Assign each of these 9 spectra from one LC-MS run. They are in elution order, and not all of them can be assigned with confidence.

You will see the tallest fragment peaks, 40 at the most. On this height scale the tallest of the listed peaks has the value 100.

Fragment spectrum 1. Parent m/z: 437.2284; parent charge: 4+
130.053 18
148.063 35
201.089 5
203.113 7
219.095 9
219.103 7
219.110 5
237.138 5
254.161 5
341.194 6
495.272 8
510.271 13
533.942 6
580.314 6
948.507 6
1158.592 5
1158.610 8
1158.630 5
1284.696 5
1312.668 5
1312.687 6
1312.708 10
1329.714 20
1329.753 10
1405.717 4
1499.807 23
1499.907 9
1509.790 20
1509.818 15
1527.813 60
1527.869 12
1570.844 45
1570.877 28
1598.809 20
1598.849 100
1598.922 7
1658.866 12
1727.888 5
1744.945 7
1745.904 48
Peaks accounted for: y1 +E 148.063, y2 +A 219.095, y14 1405.717, y16 +PR 1658.866, b3 +SPR 341.194, b9 948.507, b10^2 +A 510.271, b13 +RPG 1329.714, b15 +PT 1527.813, b16 +A 1598.849, y1-H2O 130.053, y2-H2O 201.089, b11-NH3 1158.610, b13-NH3 1312.687, b15-H2O 1509.790, a15 1499.807, a16 1570.844, p 1745.904, internal-PR 254.161
Plausible peptides:
  SPRPPRAGEARPGPTAE (fairly confident)
Share of listed intensity explained: 70%; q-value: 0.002; Taxon: Homo sapiens; Residues the ladder does not order: P2-R3, P4-E9, R11-G13, P14-T15

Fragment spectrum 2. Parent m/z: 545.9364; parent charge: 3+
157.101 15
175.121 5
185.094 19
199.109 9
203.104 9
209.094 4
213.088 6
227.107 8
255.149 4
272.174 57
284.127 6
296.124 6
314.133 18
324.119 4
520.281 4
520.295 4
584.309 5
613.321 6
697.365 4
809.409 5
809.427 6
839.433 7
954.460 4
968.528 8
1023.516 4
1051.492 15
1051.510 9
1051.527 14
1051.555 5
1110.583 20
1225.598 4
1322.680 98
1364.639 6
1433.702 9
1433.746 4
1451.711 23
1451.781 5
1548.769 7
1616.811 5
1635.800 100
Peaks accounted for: y1 +R 175.121, y2 +P 272.174, y9 968.528, y10^2 +A 520.281, y11 +A 1110.583, y12 +D 1225.598, y12^2 613.321, y13 +P 1322.680, y14 +E 1451.711, y15 +P 1548.769, b2 +SP 185.094, b3 +E 314.133, b14 1364.639, y2-NH3 255.149, y7-NH3 809.427, y14-H2O 1433.702, b3-H2O 296.124, a2 157.101, p 1635.800, internal-PD 213.088, internal-PDA 284.127
Plausible peptides:
  SPEPDAAAAPRTAEPR (confident)
Share of listed intensity explained: 77%; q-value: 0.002; Taxon: Homo sapiens; Residues the ladder does not order: A8-E14

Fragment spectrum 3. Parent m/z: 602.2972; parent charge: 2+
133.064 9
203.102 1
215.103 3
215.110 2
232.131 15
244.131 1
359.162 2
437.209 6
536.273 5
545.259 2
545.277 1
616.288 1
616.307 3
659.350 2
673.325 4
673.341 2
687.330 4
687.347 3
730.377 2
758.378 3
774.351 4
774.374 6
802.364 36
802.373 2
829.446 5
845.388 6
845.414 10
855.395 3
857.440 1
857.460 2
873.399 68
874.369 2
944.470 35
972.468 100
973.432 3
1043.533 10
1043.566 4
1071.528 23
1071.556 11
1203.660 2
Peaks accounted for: y1 +N 133.064, y2 +V 232.131, y7 659.350, y9 +VS 845.414, b3 +DSR 359.162, b5 +VS 545.259, b6 +A 616.307, b7 +G 673.325, b8 +E 802.373, b9 +A 873.399, b9^2 437.209, b10 +V 972.468, b11 +V 1071.556, b11^2 536.273, y2-NH3 215.103, b9-H2O 855.395, a8 774.374, a10 944.470
Plausible peptides:
  DSRVSAGEAVVN (confident)
Share of listed intensity explained: 70%; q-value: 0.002; Taxon: Homo sapiens; Residues the ladder does not order: D1-R3, V4-S5

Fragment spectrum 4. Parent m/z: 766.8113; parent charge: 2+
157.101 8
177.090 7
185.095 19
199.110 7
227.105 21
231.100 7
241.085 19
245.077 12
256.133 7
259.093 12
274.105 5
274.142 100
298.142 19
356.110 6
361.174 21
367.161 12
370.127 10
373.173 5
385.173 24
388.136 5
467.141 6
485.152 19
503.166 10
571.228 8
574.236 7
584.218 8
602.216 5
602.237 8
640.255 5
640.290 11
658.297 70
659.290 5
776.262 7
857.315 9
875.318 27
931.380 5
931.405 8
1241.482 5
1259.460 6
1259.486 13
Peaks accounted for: y2 +SA 177.090, y3 +P 274.142, y4 +S 361.174, y7 +PEA 658.297, y10 +SGE 931.405, b2 +EE 259.093, b3 +E 388.136, b4 +D 503.166, b5 +V 602.237, b8 +SGE 875.318, b12 1259.486, y3-H2O 256.133, y7-H2O 640.290, b2-H2O 241.085, b3-H2O 370.127, b4-H2O 485.152, b5-H2O 584.218, b8-H2O 857.315, b12-H2O 1241.482, a2 231.100, a5 574.236, internal-SP-CO 157.101, internal-SP 185.095, internal-EP-CO 199.110, internal-EP 227.105, internal-ED 245.077, internal-SGE 274.105, internal-PEA 298.142, internal-VSGE 373.173, internal-PEAS 385.173, y7 13C 659.290
Plausible peptides:
  EEEDVSGEPEASPSA (confident)
Share of listed intensity explained: 89%; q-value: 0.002; Taxon: Homo sapiens; Residues the ladder does not order: S6-E8, P9-A11, S14-A15

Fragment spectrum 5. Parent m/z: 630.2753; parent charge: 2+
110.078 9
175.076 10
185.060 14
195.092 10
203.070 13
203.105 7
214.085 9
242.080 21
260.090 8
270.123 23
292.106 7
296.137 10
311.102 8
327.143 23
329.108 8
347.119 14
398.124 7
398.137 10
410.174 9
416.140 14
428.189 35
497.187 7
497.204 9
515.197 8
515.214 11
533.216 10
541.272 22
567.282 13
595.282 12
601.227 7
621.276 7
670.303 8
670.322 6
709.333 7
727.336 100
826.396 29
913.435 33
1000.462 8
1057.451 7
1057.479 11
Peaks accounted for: y2 +HN 270.123, y3 +G 327.143, y4 +T 428.189, y5 +I 541.272, y6 +E 670.322, y7 +G 727.336, y8 +V 826.396, y9 +S 913.435, y10 +S 1000.462, y11 +G 1057.479, b2 +DS 203.070, b3 +G 260.090, b4 +S 347.119, b6 +SV 533.216, y4-H2O 410.174, y7-H2O 709.333, b2-H2O 185.060, b3-H2O 242.080, b4-H2O 329.108, b5-H2O 416.140, b6-H2O 515.214, a2 175.076, p-H2O^2 621.276, internal-TGH 296.137
Plausible peptides:
  DSGSSVGEITGHN (confident)
Share of listed intensity explained: 76%; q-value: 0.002; Taxon: Homo sapiens; Residues the ladder does not order: D1-S2, H12-N13

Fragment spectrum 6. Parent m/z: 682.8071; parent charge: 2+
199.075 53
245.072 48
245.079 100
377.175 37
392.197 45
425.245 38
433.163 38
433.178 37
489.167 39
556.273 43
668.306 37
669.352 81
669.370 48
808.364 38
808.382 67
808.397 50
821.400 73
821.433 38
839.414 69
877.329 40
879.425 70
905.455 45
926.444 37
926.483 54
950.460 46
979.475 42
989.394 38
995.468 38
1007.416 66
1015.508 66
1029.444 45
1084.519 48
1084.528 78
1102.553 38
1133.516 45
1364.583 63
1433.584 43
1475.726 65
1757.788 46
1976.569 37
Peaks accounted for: b8 669.352, b12 1015.508, b13 +S 1102.553, y2-H2O 245.079, y10-H2O 877.329, b10-H2O 839.414, b11-H2O 926.444, b13-H2O 1084.528
Plausible peptides:
  LPTASAGASTSASED (tentative)

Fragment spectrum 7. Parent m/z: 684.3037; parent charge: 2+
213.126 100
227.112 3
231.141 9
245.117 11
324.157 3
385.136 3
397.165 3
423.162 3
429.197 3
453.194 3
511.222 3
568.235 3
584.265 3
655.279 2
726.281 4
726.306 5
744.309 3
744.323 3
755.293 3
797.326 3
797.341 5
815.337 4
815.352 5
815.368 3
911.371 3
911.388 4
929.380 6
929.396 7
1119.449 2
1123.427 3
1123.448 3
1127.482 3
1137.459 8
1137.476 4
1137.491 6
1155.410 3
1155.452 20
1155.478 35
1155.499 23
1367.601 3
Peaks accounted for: y2 +PP 213.126, b9 744.309, b10 +A 815.352, b12 +GG 929.396, b14 +PE 1155.499, y3-H2O 324.157, b4-H2O 397.165, b6-H2O 511.222, b7-H2O 568.235, b8-H2O 655.279, b9-H2O 726.306, b10-H2O 797.341, b12-H2O 911.388, b14-H2O 1137.476, a14 1127.482, p 1367.601
Plausible peptides:
  SPTEGGGSAAGGPEPP (fairly confident)
Share of listed intensity explained: 55%; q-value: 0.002; Taxon: Homo sapiens; Residues the ladder does not order: S1-A9, P13-E14

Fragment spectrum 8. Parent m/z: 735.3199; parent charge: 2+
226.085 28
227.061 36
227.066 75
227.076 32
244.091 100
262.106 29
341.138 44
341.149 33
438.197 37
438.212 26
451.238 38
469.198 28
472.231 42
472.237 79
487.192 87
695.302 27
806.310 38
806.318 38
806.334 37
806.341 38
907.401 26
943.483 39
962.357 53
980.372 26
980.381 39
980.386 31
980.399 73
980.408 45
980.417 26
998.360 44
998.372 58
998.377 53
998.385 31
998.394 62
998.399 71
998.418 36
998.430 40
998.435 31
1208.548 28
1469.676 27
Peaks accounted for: y2 +EN 262.106, y4 +PI 472.237, b6 695.302, b9 +ESS 998.399, b11 +PI 1208.548, y2-H2O 244.091, b7-H2O 806.334, b9-H2O 980.399, internal-PQD 341.149, internal-PPQD 438.197
Plausible peptides:
  EPPQDQESSPIEN (fairly confident)
Share of listed intensity explained: 30%; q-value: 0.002; Taxon: Homo sapiens; Residues the ladder does not order: E1-Q6, E7-S9, P10-I11, E12-N13

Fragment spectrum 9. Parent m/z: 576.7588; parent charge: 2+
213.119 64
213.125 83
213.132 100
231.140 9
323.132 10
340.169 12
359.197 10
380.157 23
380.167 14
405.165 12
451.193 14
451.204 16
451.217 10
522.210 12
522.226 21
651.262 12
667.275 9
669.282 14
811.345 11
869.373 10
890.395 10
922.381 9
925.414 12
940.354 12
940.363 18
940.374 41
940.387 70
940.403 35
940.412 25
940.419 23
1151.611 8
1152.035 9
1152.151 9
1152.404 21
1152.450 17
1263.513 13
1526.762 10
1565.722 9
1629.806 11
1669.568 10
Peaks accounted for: y2 +PP 213.125, b8 669.282, b10 +EA 869.373, b11 +A 940.403, b4-H2O 323.132, b5-H2O 380.157, b6-H2O 451.193, b7-H2O 522.226, b8-H2O 651.262, b11-H2O 922.381
Plausible peptides:
  EPGGGAAEEAAPP (fairly confident)
Share of listed intensity explained: 28%; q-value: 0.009; Taxon: Homo sapiens; Residues the ladder does not order: E1-E8, E9-A10

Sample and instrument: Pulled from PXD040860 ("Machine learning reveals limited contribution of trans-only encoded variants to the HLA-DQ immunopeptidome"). Source organism: Homo sapiens. Recorded for this sample: run type: fraction series; strain: IHW09090; material: HLA-homozygous B lymphoblastoid cells; medium: RPMI with 15% fetal bovine serum and sodium pyruvate; extract: HLA-DQ-bound peptides (SPVL3 antibody affinity eluate); fraction: RP-HPLC fraction 15. The analysis was done without digesting the sample with a protease. The spectra were recorded on TripleTOF 5600.